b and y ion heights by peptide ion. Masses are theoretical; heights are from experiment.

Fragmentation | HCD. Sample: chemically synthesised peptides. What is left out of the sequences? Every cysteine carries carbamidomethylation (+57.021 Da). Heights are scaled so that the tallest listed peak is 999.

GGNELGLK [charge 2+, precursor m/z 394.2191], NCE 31
115.050 976 b2
147.113 748 y1
215.655 2 y4 2+
229.093 269 b3
260.197 187 y2
280.176 2 y5 2+
317.218 999 y3
337.198 108 y6 2+
358.136 237 b4
365.708 35 y7 2+
430.302 518 y4
471.220 18 b5
528.241 29 b6
559.345 550 y5
641.325 4 b7
673.388 679 y6
730.409 19 y7

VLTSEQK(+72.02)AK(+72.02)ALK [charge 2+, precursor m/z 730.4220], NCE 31
147.113 872 y1
213.160 999 b2
260.197 261 y2
314.207 217 b3
331.234 314 y3
401.755 4 y6 2+
465.785 39 y7 2+
530.306 26 y8 2+
531.350 343 y4
565.309 5 b9 2+
573.822 18 y9 2+
602.387 423 y5
624.346 101 y10 2+
658.341 15 b6
680.888 18 y11 2+
802.503 310 y6
929.494 66 b8
930.562 300 y7
1059.604 205 y8
1129.610 21 b9
1146.636 459 y9
1200.647 13 b10
1247.684 768 y10
1313.731 21 b11
1360.768 25 y11

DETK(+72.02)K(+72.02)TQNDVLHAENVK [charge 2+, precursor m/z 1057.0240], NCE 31
147.113 142 y1
245.077 671 b2
246.181 104 y2
346.124 98 b3
360.224 428 y3
489.267 496 y4
546.241 311 b4
560.304 864 y5
697.363 941 y6
746.357 739 b5
784.407 162 y13 2+
810.447 603 y7
847.404 161 b6
884.465 240 y14 2+
909.515 175 y8
934.989 363 y15 2+
975.463 284 b7
999.511 156 y16 2+
1024.542 228 y9
1138.585 246 y10
1266.644 223 y11
1367.691 999 y12
1553.744 466 b12
1567.807 360 y13
1624.781 46 b13
1767.924 92 y14

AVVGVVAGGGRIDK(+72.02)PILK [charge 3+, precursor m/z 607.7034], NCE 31
147.113 999 y1
171.113 710 b2
187.144 64 y3 2+
260.197 404 y2
270.181 112 b3
327.203 74 b4
373.281 7 y3
393.242 42 y6 2+
470.334 227 y4
576.330 5 b13 2+
584.856 29 y10 2+
613.367 426 y11 2+
648.885 255 y12 2+
670.450 89 y5
698.420 378 y13 2+
724.915 35 b15 2+
747.954 260 y14 2+
776.464 349 y15 2+
785.477 9 y6
825.999 258 y16 2+
898.561 16 y7
1111.683 20 y9
1225.726 53 y11
1296.763 18 y12

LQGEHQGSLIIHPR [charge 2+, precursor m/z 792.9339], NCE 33
175.119 266 y1
242.150 186 b2
272.172 698 y2
299.171 139 b3
409.231 505 y3
428.214 39 b4
522.315 250 y4
565.273 226 b5
579.331 379 y10 2+
635.399 158 y5
643.852 42 y11 2+
657.352 24 b12 2+
672.363 247 y12 2+
693.331 222 b6
736.392 54 y13 2+
748.483 122 y6
750.353 60 b7
835.515 142 y7
837.385 45 b8
892.536 999 y8
950.469 102 b9
1020.595 727 y9
1063.553 138 b10
1157.654 296 y10
1176.637 157 b11
1286.696 46 y11
1313.696 87 b12
1343.718 291 y12